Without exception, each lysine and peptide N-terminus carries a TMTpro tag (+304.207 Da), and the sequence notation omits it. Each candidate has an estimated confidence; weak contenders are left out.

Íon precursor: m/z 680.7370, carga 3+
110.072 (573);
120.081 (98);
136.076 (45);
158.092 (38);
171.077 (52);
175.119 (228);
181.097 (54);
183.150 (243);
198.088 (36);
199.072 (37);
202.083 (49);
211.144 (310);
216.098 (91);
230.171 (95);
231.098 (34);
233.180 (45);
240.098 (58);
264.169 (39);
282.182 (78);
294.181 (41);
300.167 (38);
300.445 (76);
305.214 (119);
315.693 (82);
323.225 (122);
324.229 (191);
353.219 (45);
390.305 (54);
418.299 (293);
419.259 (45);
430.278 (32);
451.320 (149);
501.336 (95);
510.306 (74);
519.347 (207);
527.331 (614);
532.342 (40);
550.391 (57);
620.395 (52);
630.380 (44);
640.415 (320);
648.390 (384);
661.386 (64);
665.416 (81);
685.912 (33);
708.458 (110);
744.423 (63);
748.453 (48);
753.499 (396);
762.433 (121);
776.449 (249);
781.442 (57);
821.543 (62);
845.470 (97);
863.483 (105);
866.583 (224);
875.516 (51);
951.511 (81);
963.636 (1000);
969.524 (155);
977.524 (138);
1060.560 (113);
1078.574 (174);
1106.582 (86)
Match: FLTDTSHLLSAVK - very high
PTMs: only the fixed ones; Elemental formula: C81[13C]14H156N18[15N]4O26; Theoretical neutral mass: 2039.1912 Da; Measured neutral mass: 2039.189 Da
Fragment matches:
110.072 → H immonium
120.081 → F immonium
305.214 → whole tag
451.320 → y(1)
550.391 → y(2)
708.458 → y(4)
781.442 → b(4)
821.543 → y(5)
951.511 → b(6)-H2O
969.524 → b(6)
1106.582 → b(7)

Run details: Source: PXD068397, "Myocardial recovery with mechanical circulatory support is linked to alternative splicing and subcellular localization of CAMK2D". The sample was sourced from Homo sapiens. The peptides come from proteins digested with trypsin. These spectra were measured on Q Exactive HF-X. Where isotope peaks gave a fragment's charge, it was converted to its singly charged m/z.